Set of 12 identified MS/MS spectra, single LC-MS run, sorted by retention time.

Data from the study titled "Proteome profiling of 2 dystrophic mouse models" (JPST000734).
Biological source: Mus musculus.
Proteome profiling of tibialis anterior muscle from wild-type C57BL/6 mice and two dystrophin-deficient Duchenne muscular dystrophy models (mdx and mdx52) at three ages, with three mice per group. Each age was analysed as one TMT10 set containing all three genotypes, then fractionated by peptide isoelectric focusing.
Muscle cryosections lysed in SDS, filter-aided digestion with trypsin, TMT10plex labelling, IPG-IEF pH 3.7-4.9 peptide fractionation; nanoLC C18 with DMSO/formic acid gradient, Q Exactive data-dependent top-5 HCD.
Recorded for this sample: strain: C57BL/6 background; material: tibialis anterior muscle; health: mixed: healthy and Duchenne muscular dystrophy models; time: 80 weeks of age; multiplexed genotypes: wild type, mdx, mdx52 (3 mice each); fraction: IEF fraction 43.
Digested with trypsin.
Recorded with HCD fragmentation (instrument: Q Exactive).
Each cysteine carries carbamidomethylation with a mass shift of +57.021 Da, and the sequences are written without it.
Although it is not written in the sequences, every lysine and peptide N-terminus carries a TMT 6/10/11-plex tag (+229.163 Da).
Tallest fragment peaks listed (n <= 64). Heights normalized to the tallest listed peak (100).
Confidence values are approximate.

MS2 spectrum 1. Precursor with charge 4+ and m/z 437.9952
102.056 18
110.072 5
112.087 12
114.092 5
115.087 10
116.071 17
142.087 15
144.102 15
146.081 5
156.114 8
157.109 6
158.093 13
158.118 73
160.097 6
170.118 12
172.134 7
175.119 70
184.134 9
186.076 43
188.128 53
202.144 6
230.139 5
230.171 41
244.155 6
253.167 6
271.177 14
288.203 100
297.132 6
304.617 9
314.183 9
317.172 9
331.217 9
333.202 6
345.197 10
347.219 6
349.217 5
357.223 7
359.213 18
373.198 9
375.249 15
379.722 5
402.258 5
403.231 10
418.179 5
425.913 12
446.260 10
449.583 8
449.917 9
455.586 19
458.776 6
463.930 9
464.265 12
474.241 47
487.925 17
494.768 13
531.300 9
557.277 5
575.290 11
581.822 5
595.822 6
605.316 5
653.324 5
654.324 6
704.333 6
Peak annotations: 288.203 y2+ | 175.119 y1+ | 474.241 b2+ | 230.171 intact tag | 102.056 imm(E) | 359.213 b1+ | 487.925 b8+++ | 271.177 y2-NH3+ | 158.093 y1-NH3+ | 425.913 y8+++ | 112.087 imm(R-NH3) | 575.290 b3+ | 403.231 y3+ | 449.917 b7+++ isotope | 331.217 a1+ | 531.300 b5++ | 449.583 b7+++ | 157.109 y1-H2O+ | 704.333 b4+ | 595.822 b6++ | 557.277 b3-H2O+ | 349.217 y6+++
Match: EDTEKERDLR
How sure: 99%

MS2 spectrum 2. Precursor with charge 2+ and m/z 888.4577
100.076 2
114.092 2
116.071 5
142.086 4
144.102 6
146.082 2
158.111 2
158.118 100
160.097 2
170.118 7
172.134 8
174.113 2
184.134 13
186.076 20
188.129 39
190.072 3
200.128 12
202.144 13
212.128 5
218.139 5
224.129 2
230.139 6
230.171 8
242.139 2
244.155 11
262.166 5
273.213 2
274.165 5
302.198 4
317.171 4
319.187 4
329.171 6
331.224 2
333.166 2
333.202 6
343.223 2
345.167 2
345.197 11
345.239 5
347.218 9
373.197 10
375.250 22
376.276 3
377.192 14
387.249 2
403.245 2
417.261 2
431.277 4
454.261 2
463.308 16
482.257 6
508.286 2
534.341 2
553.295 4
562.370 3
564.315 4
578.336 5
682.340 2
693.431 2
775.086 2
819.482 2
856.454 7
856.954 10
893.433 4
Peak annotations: 463.308 y2+ | 345.197 b1+ | 856.954 precursor-CH4SO++ isotope | 230.171 intact tag | 856.454 precursor-CH4SO++ | 482.257 b2+ | 578.336 y3+ | 553.295 b3+ | 893.433 b6-CH4SO+ | 376.276 y1+ | 454.261 a2+ | 819.482 y6+ | 682.340 b4+
Match: DHAEM(ox)QAAVDSK
How sure: 90%

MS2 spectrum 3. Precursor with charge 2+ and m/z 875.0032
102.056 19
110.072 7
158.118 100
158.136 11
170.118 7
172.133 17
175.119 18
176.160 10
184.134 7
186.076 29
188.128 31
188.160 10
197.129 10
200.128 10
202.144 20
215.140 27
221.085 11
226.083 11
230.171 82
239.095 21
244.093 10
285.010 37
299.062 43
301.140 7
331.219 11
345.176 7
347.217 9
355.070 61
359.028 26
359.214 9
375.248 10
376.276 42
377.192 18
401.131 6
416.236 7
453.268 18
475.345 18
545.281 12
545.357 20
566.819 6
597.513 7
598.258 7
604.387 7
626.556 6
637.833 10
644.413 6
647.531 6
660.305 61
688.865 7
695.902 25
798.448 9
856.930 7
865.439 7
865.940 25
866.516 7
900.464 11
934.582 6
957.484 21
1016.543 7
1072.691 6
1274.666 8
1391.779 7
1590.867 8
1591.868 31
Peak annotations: 230.171 intact tag | 660.305 b4+ | 376.276 y1+ | 695.902 y8++ | 545.357 y5++ | 102.056 imm(E) | 475.345 y2+ | 545.281 b3+ | 331.219 a1+ | 637.833 b7++ | 359.214 b1+ | 1274.666 b7+ | 416.236 b2+ | 604.387 y3+
Match: EGEDQKEVK
How sure: 99%

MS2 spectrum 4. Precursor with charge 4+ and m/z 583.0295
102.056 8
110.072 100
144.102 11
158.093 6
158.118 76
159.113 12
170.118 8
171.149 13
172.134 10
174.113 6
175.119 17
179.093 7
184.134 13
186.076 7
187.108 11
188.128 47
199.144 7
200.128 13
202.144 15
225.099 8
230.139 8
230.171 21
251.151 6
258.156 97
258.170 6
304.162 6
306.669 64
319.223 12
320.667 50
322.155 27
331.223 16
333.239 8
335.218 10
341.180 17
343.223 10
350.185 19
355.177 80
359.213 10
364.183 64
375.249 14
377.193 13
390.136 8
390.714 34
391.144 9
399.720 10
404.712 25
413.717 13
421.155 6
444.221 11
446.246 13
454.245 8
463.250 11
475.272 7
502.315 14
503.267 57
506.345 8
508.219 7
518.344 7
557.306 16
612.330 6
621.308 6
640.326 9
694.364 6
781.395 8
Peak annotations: 110.072 imm(H) | 258.156 y2-CH4SO+ | 355.177 b5-H2O++ | 364.183 b5++ | 503.267 b3+ | 320.667 b4++ | 322.155 y2+ | 404.712 b6-H2O++ | 230.171 intact tag | 175.119 y1+ | 331.223 a1+ | 557.306 y5-CH4SO+ | 413.717 b6++ | 171.149 internal VV-CO | 446.246 b2+ | 159.113 internal SV-CO | 187.108 internal SV | 444.221 y4-CH4SO+ | 463.250 b7++ | 359.213 b1+ | 640.326 b4+ | 225.099 internal HS | 102.056 imm(E) | 454.245 b7-H2O++ | 781.395 y7-CH4SO+ | 199.144 internal VV | 475.272 a3+ | 508.219 y4+ | 694.364 y6-CH4SO+ | 251.151 internal HL | 158.093 y1-NH3+ | 621.308 y5+ | 612.330 a4+
Match: ESGHSVVVDSEESHLADM(ox)R
How sure: 99%

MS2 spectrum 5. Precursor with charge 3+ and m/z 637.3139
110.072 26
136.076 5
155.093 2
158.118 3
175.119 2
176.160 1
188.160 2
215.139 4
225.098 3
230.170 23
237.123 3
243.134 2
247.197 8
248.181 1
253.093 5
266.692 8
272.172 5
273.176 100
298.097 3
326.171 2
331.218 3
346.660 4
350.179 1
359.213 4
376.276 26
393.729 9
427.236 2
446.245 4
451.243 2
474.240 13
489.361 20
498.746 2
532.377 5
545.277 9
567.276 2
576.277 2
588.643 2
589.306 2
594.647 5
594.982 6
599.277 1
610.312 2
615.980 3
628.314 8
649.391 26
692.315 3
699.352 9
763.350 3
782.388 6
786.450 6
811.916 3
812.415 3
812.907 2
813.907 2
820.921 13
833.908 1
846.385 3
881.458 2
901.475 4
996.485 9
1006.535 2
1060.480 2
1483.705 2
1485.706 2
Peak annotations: 649.391 y3+ | 110.072 imm(H) | 376.276 y1+ | 230.170 intact tag | 489.361 y2+ | 474.240 b2+ | 699.352 b5-CH4SO+ | 393.729 y4++ | 545.277 b3+ | 628.314 b4-CH4SO+ | 786.450 y4+ | 359.213 b1+ | 901.475 y5+ | 446.245 a2+ | 763.350 b5+ | 331.218 a1+ | 615.980 precursor-CH4SO+++ | 692.315 b4+ | 846.385 b6-CH4SO+ | 1060.480 b8-CH4SO+ | 451.243 y5++
Match: EDAM(ox)AM(ox)VDHCLK
How sure: 99%

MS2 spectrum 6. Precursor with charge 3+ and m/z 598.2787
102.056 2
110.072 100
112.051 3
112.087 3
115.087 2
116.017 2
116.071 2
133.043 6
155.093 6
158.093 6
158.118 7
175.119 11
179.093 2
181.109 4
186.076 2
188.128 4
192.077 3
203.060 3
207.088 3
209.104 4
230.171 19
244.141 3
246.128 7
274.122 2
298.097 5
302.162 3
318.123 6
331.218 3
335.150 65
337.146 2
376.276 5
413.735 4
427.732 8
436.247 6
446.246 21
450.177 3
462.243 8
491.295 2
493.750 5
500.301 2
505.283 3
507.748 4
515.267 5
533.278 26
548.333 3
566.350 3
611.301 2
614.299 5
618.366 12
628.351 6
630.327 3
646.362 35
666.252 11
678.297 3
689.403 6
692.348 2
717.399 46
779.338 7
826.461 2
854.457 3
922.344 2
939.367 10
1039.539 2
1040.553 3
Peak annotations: 110.072 imm(H) | 335.150 y2+ | 717.399 b5+ | 646.362 b4+ | 533.278 b3+ | 446.246 b2+ | 230.171 intact tag | 618.366 a4+ | 666.252 y5+ | 175.119 y1+ | 939.367 y7+ | 427.732 b6++ | 246.128 internal CI-CO | 779.338 y6+ | 133.043 imm(C(cam)) | 158.093 y1-NH3+ | 318.123 y2-NH3+ | 628.351 b4-H2O+ | 689.403 a5+ | 298.097 internal HC | 515.267 b3-H2O+ | 507.748 b7++ | 209.104 internal AH | 181.109 internal AH-CO | 450.177 y3+ | 331.218 b1+ | 505.283 a3+ | 854.457 b6+ | 112.087 imm(R-NH3) | 922.344 y7-NH3+ | 102.056 imm(E) | 274.122 internal CI | 826.461 a6+
Match: TDSLAHCISEDCR
How sure: 99%

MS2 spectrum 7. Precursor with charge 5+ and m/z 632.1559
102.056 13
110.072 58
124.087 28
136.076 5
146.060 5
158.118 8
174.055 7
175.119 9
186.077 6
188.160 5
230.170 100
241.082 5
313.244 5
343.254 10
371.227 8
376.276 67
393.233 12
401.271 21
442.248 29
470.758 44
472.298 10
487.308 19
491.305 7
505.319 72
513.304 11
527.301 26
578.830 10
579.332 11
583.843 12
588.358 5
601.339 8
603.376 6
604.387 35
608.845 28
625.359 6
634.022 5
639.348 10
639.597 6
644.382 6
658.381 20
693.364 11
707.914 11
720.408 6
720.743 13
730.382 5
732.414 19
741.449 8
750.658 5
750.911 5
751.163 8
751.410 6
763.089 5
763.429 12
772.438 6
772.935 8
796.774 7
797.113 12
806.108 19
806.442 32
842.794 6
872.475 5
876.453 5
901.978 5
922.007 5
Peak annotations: 230.170 intact tag | 505.319 y2+ | 376.276 y1+ | 110.072 imm(H) | 604.387 y3+ | 806.442 b14+++ isotope | 608.845 b6++ | 658.381 b7++ | 487.308 y2-H2O+ | 806.108 b14+++ | 102.056 imm(E) | 720.743 b12+++ isotope | 763.429 b9-H2O++ | 707.914 b8++ | 472.298 b2+ | 343.254 b1+ | 371.227 y4++ | 772.935 b9++ isotope | 741.449 y4+ | 601.339 b3+ | 772.438 b9++ | 720.408 b12+++ | 730.382 b4+ | 763.089 b13+++
Match: LEEEEKVVEEEKQEHVEK
How sure: 99%

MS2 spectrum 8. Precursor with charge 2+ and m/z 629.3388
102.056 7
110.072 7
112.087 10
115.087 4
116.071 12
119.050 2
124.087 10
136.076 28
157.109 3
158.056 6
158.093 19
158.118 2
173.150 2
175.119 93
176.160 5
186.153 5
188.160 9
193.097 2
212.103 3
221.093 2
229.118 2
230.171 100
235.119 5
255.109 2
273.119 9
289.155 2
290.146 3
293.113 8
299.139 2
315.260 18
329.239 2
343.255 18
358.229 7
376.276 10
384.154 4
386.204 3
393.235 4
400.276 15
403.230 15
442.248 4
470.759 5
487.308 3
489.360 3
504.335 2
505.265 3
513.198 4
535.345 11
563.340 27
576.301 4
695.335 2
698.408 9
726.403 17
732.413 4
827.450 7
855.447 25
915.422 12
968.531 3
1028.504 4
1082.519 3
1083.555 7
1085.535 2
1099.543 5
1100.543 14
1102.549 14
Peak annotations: 230.171 intact tag | 175.119 y1+ | 136.076 imm(Y) | 563.340 b3+ | 855.447 b5+ | 158.093 y1-NH3+ | 315.260 a1+ | 343.255 b1+ | 726.403 b4+ | 400.276 b2+ | 403.230 y3+ | 915.422 y7+ | 535.345 a3+ | 112.087 imm(R-NH3) | 273.119 y2-NH3+ | 698.408 a4+ | 293.113 internal YE | 827.450 a5+ | 1083.555 b7+ | 102.056 imm(E) | 384.154 internal GYY | 513.198 internal GYYE | 968.531 b6+ | 290.146 y2+ | 157.109 y1-H2O+ | 386.204 y3-NH3+ | 193.097 internal GY-CO | 695.335 y5+ | 229.118 internal ID | 221.093 internal GY
Match: IGYYEIDR
How sure: 99%

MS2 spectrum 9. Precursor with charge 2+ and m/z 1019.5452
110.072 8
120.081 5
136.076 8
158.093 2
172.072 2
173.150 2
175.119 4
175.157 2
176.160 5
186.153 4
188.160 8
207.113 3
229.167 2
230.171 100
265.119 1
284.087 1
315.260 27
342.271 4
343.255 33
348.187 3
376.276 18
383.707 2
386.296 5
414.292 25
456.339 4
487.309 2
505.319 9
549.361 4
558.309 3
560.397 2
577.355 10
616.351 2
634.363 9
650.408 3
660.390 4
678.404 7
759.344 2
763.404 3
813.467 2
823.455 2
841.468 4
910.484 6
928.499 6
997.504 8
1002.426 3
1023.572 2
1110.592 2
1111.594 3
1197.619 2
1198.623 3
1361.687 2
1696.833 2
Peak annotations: 230.171 intact tag | 343.255 b1+ | 315.260 a1+ | 414.292 b2+ | 376.276 y1+ | 577.355 b3+ | 505.319 y2+ | 634.363 y3+ | 997.504 y6+ | 136.076 imm(Y) | 678.404 b4+ | 928.499 b6+ | 120.081 imm(F) | 386.296 a2+ | 549.361 a3+ | 660.390 b4-H2O+ | 841.468 b5+ | 763.404 y4+ | 1198.623 y8+ isotope | 650.408 a4+ | 616.351 y3-H2O+ | 487.309 y2-H2O+ | 823.455 b5-H2O+ | 1197.619 y8+ | 1110.592 y7+ | 813.467 a5+ | 1023.572 b7-H2O+ | 265.119 internal YT
Match: IAYTYSISFEEEK
How sure: 99%

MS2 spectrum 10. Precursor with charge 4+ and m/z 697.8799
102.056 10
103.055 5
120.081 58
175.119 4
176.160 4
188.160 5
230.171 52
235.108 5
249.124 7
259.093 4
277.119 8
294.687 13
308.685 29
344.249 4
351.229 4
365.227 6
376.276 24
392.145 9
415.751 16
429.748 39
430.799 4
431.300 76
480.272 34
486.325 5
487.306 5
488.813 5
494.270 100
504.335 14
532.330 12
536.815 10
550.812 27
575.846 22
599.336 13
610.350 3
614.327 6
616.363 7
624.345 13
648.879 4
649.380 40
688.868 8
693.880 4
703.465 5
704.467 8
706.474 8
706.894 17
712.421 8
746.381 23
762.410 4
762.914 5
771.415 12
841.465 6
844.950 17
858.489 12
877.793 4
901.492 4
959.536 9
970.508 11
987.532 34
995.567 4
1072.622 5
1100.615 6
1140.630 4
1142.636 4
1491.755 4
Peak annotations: 494.270 b6++ | 431.300 y3++ | 120.081 imm(F) | 230.171 intact tag | 649.380 y7++ | 429.748 b5++ | 987.532 b6+ | 308.685 b3++ | 550.812 b7++ | 376.276 y1+ | 746.381 b10++ | 575.846 y6++ | 706.894 y8++ | 844.950 y10++ | 504.335 y2+ | 599.336 b3-NH3+ | 624.345 b8++ | 771.415 y9++ | 858.489 b5+ | 532.330 y5++ | 970.508 b6-NH3+ | 102.056 imm(E) | 392.145 internal FED | 959.536 a6+ | 688.868 b9++ | 712.421 b4-NH3+ | 277.119 internal FE | 249.124 internal FE-CO | 616.363 b3+ | 1100.615 b7+ | 841.465 b5-NH3+ | 365.227 b4++ | 486.325 y2-H2O+ | 1072.622 a7+ | 488.813 y4++ | 487.306 y2-NH3+ | 235.108 internal FS | 1491.755 b10+ | 259.093 internal EE | 901.492 y11++
Match: RTEIEEIFEDFSSDKQK
How sure: 99%

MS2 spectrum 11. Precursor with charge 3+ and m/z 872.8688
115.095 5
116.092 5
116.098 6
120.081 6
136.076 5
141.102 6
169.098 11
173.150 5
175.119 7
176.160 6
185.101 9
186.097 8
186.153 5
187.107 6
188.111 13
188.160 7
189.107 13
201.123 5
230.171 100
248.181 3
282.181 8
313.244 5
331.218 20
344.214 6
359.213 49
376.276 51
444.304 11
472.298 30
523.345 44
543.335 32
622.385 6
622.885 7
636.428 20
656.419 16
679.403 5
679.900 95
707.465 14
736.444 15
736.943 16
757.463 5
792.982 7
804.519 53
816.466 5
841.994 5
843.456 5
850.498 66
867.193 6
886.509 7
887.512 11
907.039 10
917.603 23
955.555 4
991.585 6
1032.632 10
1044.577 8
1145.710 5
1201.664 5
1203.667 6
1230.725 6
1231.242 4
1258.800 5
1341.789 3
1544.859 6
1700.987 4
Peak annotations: 230.171 intact tag | 679.900 b8++ | 850.498 b11++ | 804.519 y5+ | 376.276 y1+ | 359.213 b1+ | 523.345 y2+ | 543.335 b3+ | 472.298 b2+ | 917.603 y6+ | 331.218 a1+ | 636.428 y3+ | 656.419 b4+ | 736.943 b9++ isotope | 736.444 b9++ | 707.465 y4+ | 444.304 a2+ | 169.098 internal PA | 907.039 b12++ | 1032.632 y7+ | 282.181 internal LPA | 792.982 b10++ | 886.509 b6+ | 622.885 b7++ isotope | 622.385 b7++ | 867.193 precursor-NH3+++ | 120.081 imm(F) | 141.102 internal PA-CO | 1145.710 y8+ | 757.463 b5+ | 1258.800 y9+
Match: ELALTEKDIIDLPALFK
How sure: 99%

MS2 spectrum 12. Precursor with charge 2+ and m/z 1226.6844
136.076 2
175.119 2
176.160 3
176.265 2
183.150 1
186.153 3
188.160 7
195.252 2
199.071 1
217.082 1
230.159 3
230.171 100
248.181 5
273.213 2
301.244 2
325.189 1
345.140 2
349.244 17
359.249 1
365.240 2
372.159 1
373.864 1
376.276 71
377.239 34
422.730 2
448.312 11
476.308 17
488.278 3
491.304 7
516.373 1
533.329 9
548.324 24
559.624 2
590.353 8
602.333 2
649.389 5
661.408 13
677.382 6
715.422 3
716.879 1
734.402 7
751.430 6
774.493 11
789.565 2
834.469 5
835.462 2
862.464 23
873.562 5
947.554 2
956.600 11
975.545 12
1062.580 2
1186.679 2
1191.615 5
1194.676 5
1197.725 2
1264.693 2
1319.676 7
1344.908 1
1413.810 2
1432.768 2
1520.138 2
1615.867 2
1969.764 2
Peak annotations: 230.171 intact tag | 376.276 y1+ | 377.239 b1+ | 548.324 y3+ | 862.464 b7+ | 349.244 a1+ | 476.308 b2+ | 661.408 y4+ | 975.545 b8+ | 448.312 a2+ | 774.493 y5+ | 956.600 y7-CH4SO+ | 533.329 b3+ | 590.353 b4+ | 734.402 b6+ | 491.304 y2+ | 1319.676 b11+ | 677.382 b5+ | 649.389 a5+ | 834.469 a7+ | 873.562 y6+ | 1191.615 b10+ | 1194.676 precursor-CH4SO++ | 1413.810 y11-CH4SO+ | 1062.580 b9+ | 947.554 a8+ | 1432.768 b12+ | 345.140 internal SEQ | 217.082 internal SE | 359.249 y1-NH3+ | 199.071 internal SE-H2O
Match: FVGGSGQISEQIM(ox)VLLGDK
How sure: 99%